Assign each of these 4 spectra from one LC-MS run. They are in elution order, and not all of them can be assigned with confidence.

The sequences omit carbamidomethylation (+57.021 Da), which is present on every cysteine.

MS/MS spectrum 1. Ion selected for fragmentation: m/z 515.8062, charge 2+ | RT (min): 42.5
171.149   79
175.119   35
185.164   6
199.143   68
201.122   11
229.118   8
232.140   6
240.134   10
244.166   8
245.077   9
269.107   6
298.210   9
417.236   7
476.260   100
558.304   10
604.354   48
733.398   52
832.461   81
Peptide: VVVEKPFGR
P(correct): 95%
Peak annotations:
* 175.12 = y1
* 232.14 = y2
* 476.26 = y4
* 604.35 = y5
* 733.40 = y6
* 832.46 = y7
* 199.14 = b2
* 298.21 = b3
* 171.15 = a2
* 201.12 = internal-VE-CO
* 229.12 = internal-VE

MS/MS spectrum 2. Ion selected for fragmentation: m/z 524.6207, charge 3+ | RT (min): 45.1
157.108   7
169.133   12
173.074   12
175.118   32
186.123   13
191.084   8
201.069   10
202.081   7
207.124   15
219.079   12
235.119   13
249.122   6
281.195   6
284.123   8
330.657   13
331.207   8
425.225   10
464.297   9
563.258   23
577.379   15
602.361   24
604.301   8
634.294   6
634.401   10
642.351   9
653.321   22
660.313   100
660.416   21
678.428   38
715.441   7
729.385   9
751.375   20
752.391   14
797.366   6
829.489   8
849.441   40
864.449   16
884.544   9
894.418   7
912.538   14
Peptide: RPPIITPHPGEMAR
P(correct): 99%
Peak annotations:
* 175.12 = y1
* 563.26 = y5
* 660.31 = y6
* 330.66 = y6^2
* 797.37 = y7
* 894.42 = y8
* 464.30 = b4
* 577.38 = b5
* 678.43 = b6
* 912.54 = b8
* 157.11 = y1-H2O
* 660.42 = b6-H2O
* 331.21 = b6-NH3^2
* 884.54 = a8
* 207.12 = internal-PH-CO
* 235.12 = internal-PH
* 284.12 = internal-PGE

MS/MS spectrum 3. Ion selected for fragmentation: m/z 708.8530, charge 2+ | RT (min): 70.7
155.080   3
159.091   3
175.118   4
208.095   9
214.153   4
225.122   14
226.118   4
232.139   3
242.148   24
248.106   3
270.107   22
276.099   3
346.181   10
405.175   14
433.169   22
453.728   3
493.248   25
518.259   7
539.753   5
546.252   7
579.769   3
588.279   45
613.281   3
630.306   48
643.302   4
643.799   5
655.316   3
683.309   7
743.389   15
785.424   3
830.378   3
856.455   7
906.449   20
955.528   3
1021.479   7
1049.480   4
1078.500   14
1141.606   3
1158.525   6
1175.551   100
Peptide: LQPGDYIHFNGR
P(correct): 99%
Peak annotations:
* 175.12 = y1
* 232.14 = y2
* 346.18 = y3
* 493.25 = y4
* 630.31 = y5
* 743.39 = y6
* 906.45 = y7
* 453.73 = y7^2
* 1021.48 = y8
* 1078.50 = y9
* 539.75 = y9^2
* 1175.55 = y10
* 588.28 = y10^2
* 242.15 = b2
* 613.28 = y5-NH3
* 1158.53 = y10-NH3
* 579.77 = y10-NH3^2
* 643.30 = y11-H2O^2
* 643.80 = y11-NH3^2
* 225.12 = b2-NH3
* 214.15 = a2
* 155.08 = internal-PG
* 226.12 = internal-QP
* 270.11 = internal-PGD
* 433.17 = internal-PGDY
* 546.25 = internal-PGDYI
* 683.31 = internal-PGDYIH

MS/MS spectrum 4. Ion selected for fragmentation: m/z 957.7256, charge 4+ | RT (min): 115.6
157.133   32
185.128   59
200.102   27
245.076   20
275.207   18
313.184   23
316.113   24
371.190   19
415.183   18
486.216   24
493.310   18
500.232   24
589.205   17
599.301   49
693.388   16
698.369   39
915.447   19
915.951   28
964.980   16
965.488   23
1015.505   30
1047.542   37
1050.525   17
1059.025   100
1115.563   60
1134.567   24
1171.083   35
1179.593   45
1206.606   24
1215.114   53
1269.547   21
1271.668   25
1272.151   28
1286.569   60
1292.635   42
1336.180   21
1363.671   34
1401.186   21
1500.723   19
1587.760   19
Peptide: ASDGTTQYFMAILTDLSEREQM[Oxidation]LEALRHTEQVK
P(correct): 60%
Peak annotations:
* 1050.53 = y17^2
* 1215.11 = y20^2
* 1271.67 = y21^2
* 1286.57 = b12
* 1500.72 = b14
* 1206.61 = y20-NH3^2
* 1269.55 = b12-NH3

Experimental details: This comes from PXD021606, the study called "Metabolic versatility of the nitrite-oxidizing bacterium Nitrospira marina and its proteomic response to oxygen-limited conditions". Material from Nitrospira marina Nb-295 was analysed. Sample conditions: strain: Nb-295; material: cells. Proteolysis: trypsin. The data come from Q Exactive.